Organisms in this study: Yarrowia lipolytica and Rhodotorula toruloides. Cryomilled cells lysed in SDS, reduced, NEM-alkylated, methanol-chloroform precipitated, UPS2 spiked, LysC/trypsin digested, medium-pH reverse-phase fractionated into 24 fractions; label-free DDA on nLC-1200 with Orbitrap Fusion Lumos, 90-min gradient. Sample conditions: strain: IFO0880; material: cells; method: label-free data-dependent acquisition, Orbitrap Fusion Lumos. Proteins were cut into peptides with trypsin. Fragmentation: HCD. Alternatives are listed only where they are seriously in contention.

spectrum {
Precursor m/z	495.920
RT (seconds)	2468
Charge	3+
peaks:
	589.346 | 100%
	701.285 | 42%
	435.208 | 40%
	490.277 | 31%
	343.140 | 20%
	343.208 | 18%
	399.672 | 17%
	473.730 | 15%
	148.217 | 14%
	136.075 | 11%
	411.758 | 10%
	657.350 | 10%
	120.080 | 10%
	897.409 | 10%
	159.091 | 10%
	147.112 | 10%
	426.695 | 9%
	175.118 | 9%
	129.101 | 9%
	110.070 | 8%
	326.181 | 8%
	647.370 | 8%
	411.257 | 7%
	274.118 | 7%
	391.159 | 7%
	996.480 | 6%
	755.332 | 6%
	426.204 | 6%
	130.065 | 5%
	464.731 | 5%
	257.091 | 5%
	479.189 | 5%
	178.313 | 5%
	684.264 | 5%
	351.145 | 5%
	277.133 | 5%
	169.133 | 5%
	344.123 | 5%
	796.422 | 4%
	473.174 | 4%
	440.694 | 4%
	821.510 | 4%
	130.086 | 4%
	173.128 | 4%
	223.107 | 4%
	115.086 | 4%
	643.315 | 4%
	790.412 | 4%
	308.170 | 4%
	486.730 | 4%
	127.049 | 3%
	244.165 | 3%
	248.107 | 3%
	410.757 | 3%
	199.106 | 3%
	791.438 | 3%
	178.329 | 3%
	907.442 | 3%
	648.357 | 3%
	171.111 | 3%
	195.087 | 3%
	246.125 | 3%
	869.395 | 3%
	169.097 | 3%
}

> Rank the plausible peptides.
GDEERNPVVFPAR
Confidence: confident, 99%
Next best: none in contention

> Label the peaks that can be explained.
y1 175.118, y3 343.208, y4 490.277, y5 589.346, y11²⁺ 657.350, b6 701.285, b6²⁺ 351.145, b7²⁺ 399.672, b8 897.409, b9 996.480, y3-NH3 326.181, b6-NH3 684.264, b7-NH3²⁺ 391.159, b8-NH3²⁺ 440.694, int PA 169.097, immonium F 120.080

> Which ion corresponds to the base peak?
The m/z 589.346 peak is y5, meaning the last 5 residues (VFPAR), charge 1+.

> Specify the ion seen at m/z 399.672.
mz=399.672; ion=b7²⁺; description=the first 7 residues (GDEERNP), charge 2+

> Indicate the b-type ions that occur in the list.
b6, b7, b8 and b9.